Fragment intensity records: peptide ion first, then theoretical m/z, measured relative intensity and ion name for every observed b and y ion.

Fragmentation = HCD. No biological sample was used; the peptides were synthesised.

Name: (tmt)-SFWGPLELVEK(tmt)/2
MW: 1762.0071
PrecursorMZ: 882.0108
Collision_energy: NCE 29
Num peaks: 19
317.202 22 b1
376.276 65 y1
464.271 55 b2
505.318 40 y2
604.387 23 y3
650.350 68 b3
707.371 59 b4
717.471 36 y4
804.424 8 b5
846.513 19 y5
917.508 7 b6
1046.551 25 b7
1056.650 44 y7
1113.672 100 y8
1159.635 20 b8
1258.703 37 b9
1299.751 43 y9
1387.746 33 b10
1446.819 23 y10

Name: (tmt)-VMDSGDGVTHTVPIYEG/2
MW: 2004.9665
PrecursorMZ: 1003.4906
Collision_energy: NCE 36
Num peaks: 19
205.082 5 y2
329.239 43 b1
368.145 38 y3
460.279 14 b2
481.229 5 y4
575.306 77 b3
578.282 43 y5
614.795 52 b10^2
662.338 12 b4
665.319 79 b11^2
714.853 12 b12^2
719.360 9 b5
763.380 9 b13^2
834.386 100 b6
891.408 77 b7
990.476 95 b8
1091.524 96 b9
1228.583 21 b10
1329.631 11 b11

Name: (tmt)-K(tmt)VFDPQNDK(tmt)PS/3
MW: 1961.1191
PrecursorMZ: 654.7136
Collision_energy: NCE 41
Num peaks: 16
203.103 13 y2
294.218 21 b1^2
343.752 16 b2^2
417.286 16 b3^2
474.800 100 b4^2
523.326 2 b5^2
560.361 15 y3
587.428 11 b1
675.387 3 y4
686.497 4 b2
701.890 2 b8^2
789.430 5 y5
833.565 2 b3
917.489 1 y6
948.592 13 b4
1014.542 7 y7

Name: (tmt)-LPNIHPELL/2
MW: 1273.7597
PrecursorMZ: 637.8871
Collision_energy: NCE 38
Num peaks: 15
132.102 5 y1
245.186 17 y2
343.254 60 b1
374.229 3 y3
402.750 36 b5^2
440.307 2 b2
451.276 6 b6^2
471.281 28 y4
515.798 41 b7^2
554.350 52 b3
572.340 6 b8^2
608.340 3 y5
667.434 100 b4
804.493 45 b5
932.520 2 y8

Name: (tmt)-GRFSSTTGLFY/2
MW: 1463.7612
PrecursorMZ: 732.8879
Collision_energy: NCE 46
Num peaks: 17
182.081 96 y1
287.192 36 b1
329.150 53 y2
382.716 14 b5^2
433.240 32 b6^2
443.293 43 b2
483.764 49 b7^2
512.275 100 b8^2
568.817 8 b9^2
590.361 9 b3
642.351 22 b10^2
677.393 9 b4
764.425 11 b5
865.473 16 b6
966.521 34 b7
1023.542 76 b8
1136.626 3 b9